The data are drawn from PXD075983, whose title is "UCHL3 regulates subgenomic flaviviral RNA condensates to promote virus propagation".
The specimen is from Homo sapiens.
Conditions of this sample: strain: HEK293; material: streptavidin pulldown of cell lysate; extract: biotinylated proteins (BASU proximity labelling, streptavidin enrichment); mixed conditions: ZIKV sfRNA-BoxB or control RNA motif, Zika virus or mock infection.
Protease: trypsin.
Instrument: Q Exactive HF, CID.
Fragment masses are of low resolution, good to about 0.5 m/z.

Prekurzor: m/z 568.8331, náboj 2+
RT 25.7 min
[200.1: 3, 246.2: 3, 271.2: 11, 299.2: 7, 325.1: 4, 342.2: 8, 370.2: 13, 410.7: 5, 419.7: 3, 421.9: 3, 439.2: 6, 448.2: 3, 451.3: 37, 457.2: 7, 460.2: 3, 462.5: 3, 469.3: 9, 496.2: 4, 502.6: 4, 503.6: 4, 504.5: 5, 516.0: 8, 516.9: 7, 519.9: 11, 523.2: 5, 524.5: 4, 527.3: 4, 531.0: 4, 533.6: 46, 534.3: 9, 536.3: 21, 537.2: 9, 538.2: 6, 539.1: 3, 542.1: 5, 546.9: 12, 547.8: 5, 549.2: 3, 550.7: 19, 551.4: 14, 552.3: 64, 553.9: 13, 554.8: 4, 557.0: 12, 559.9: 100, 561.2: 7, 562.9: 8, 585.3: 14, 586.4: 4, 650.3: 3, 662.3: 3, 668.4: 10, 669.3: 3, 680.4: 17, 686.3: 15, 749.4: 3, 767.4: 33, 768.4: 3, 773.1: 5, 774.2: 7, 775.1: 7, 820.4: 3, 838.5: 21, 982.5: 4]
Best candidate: AGAVASQTK(tmtpro)
Probability correct: 99%
Elemental formula: C42[13C]7H86N12[15N]2O16
Theoretical neutral mass: 1135.6522 Da
Cleavages seen: 7 of 8
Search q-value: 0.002
Neutral mass: 1135.652 Da
What each peak is: p-H2O++ at 559.9 | y2+ at 552.3 | y8++ at 533.6 | y1+ at 451.3 | y4+ at 767.4 | y5+ at 838.5 | y3+ at 680.4 | b8+ at 686.3 | b7+ at 585.3 | b5+ at 370.2 | a4+ at 271.2 | b8-H2O+ at 668.4 | y2-H2O+ at 534.3 | y6++ at 469.3 | a5+ at 342.2 | b4+ at 299.2 | b6+ at 457.2 | b6-H2O+ at 439.2 | b7+ iso1 at 586.4 | y4+ iso1 at 768.4 | y4-H2O+ at 749.4 | y3-H2O+ at 662.3 | y5++ at 419.7 | y5-H2O+ at 820.4 | b3+ at 200.1